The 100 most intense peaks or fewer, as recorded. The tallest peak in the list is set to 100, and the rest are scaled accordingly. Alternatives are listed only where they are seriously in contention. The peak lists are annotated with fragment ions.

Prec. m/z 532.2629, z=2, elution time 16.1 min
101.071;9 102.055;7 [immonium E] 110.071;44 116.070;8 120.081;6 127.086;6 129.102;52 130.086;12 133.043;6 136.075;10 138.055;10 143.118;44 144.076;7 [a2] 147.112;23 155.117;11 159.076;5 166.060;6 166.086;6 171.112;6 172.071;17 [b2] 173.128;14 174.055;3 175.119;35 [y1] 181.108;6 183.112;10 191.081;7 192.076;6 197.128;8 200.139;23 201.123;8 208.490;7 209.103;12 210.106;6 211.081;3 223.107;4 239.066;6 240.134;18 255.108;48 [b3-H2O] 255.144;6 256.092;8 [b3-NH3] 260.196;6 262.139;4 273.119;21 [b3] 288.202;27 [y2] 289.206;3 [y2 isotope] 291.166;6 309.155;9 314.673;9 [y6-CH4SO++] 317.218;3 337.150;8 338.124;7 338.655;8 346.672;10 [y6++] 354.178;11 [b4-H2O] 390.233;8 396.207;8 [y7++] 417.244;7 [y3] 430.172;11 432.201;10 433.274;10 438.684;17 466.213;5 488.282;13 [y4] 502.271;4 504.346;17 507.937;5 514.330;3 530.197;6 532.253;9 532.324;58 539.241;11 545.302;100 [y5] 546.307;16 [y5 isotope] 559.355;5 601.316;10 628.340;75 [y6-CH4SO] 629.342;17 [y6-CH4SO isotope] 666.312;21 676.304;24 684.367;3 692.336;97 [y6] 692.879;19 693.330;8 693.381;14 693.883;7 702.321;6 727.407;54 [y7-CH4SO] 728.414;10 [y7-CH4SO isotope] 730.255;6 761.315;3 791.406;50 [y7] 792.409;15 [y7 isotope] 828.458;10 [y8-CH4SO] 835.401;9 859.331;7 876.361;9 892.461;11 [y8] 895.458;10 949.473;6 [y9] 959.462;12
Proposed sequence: NGTVM[Oxidation]GAELR
Confidence: likely, 80%
Alternatives: NGTVM[Oxidation]GAEIR (long shot, 15%)

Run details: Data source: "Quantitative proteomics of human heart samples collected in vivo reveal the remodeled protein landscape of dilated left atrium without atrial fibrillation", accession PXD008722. Derived from Homo sapiens. Recorded for this sample: material: right atrium biopsy; clinical group: mitral valve regurgitation; fraction: 12. Protease: trypsin. Fragment spectra were generated by HCD and measured on Q Exactive.